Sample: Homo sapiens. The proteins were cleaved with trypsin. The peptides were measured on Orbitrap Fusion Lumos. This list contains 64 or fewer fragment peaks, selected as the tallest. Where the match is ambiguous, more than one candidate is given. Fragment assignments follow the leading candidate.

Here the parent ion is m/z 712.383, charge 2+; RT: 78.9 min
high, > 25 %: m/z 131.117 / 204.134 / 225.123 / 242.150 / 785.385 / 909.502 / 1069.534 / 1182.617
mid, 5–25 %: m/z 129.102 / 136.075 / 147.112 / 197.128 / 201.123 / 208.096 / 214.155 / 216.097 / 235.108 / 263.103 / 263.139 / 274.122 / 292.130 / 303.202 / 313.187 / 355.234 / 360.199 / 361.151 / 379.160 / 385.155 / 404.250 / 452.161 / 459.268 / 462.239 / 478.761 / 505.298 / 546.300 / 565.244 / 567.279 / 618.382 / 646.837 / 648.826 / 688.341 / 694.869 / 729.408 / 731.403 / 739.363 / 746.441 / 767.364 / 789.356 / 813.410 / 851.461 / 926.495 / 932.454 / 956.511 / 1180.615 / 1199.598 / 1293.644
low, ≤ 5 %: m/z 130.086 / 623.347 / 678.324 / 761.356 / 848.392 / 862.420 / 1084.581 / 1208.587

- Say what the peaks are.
  147.112: y1, 204.134: y2, 303.202: y3, 404.250: y4, 505.298: y5, 618.382: y6, 746.441: y7, 909.502: y8, 1069.534: y9, 1182.617: y10, 242.150: b2, 355.234: b3, 678.324: b5, 129.102: y1-H2O, 130.086: y1-NH3, 729.408: y7-NH3, 1293.644: y11-NH3, 646.837: y11-H2O^2+, 225.123: b2-NH3, 789.356: b6-NH3, 214.155: a2, 201.123: internal TV, 274.122: internal LC[+57.0215], 292.130: internal YQ, 452.161: internal C[+57.0215]YQ, 565.244: internal QLC[+57.0215]Y, 136.075: imm(Y)

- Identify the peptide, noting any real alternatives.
  LQLC[+57.0215]YQLTTVGK
P(correct): 99%
Could also be: none in contention

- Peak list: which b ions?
  b2, b3 and b5.